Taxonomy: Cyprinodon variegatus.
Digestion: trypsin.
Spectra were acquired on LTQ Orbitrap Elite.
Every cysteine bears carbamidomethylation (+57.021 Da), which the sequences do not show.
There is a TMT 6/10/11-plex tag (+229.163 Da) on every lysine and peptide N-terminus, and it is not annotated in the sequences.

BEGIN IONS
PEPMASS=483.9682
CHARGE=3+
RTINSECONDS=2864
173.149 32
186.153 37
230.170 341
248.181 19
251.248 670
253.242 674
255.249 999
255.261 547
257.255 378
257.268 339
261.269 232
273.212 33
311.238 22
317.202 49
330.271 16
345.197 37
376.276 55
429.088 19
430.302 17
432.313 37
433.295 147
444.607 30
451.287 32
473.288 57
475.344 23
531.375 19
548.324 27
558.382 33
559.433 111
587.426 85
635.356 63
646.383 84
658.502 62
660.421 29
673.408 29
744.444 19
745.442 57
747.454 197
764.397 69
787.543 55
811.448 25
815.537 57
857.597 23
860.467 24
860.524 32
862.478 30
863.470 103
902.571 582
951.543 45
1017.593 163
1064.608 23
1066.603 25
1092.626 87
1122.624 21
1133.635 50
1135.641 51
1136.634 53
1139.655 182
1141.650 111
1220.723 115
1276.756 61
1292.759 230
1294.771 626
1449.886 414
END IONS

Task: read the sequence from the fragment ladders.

The precursor's neutral mass is 1448.883 Da, given m/z 483.9682 and charge 3+.

y ladder as read from the C-terminus, with water plus a proton (19.018) as the base:
y1 376.276: +357.258 = K(+229.16)
y2 433.295: +57.019 = G
y3 548.324: +115.029 = D
y4 635.356: +87.032 = S
y5 764.397: +129.041 = E
y6 863.470: +99.073 = V
From: last y ion; to: whole peptide (MH+); difference: 586.42 = K(+229.16) with the terminal +229.16

b series (read from the N-terminus; start 1.007, a proton):
b1 587.426: +586.419 = K(+229.16) with the terminal +229.16
b3 815.537: +228.111 = a mass that would fit D + L/I, or E + V, or M + P
b4 902.571: +87.034 = S
b5 1017.593: +115.022 = D
Subtracting water and the last b ion from MH+: 414.29 = a mass that would fit G + K(+229.16)

The peptide comes out as KVESDGK, calculated mass 1448.881 Da.

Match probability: 0.99
Labelled peaks: 230.170 -> whole tag | 376.276 -> y1 | 433.295 -> y2 | 548.324 -> y3 | 559.433 -> a1 | 587.426 -> b1 | 635.356 -> y4 | 658.502 -> a2 | 764.397 -> y5 | 787.543 -> a3 | 815.537 -> b3 | 863.470 -> y6 | 902.571 -> b4 | 1017.593 -> b5 | 1449.886 -> prec